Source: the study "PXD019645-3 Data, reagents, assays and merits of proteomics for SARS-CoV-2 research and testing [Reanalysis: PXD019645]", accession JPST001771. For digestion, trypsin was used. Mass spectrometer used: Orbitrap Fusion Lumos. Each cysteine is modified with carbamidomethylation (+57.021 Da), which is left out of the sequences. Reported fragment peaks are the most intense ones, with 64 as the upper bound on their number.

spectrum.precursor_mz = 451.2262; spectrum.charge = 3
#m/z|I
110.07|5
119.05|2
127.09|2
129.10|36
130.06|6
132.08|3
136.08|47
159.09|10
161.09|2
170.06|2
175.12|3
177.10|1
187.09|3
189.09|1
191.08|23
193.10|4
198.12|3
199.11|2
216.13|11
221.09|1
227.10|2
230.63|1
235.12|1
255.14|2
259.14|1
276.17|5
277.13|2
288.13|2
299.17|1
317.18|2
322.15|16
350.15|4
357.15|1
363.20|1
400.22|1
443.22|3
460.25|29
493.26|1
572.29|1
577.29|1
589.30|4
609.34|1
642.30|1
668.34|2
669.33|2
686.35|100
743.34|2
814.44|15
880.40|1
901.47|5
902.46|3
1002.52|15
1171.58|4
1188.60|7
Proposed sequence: YWTSKPEPSTR, 0.99
Precursor error: -0.0 ppm
Share of listed intensity explained: 73%
Cleavages seen: 10 of 10
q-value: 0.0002
Precursor neutral mass: 1350.657 Da
Peak identities: 686.35 (y6), 136.08 (imm(Y)), 460.25 (y4), 322.15 (a2), 814.44 (y7), 1002.52 (y9), 216.13 (int. SK), 159.09 (imm(W)), 1188.60 (y10), 901.47 (y8), 276.17 (y2), 589.30 (y5), 1171.58 (y10-NH3), 350.15 (b2), 175.12 (y1), 443.22 (y4-NH3), 198.12 (int. SK-H2O), 227.10 (int. PE), 161.09 (int. TS-CO), 668.34 (y6-H2O), 317.18 (int. TSK), 288.13 (int. WT), 199.11 (int. PE-CO), 299.17 (int. TSK-H2O), 259.14 (y2-NH3), 189.09 (int. TS), 363.20 (y3), 230.63 (y4(2+))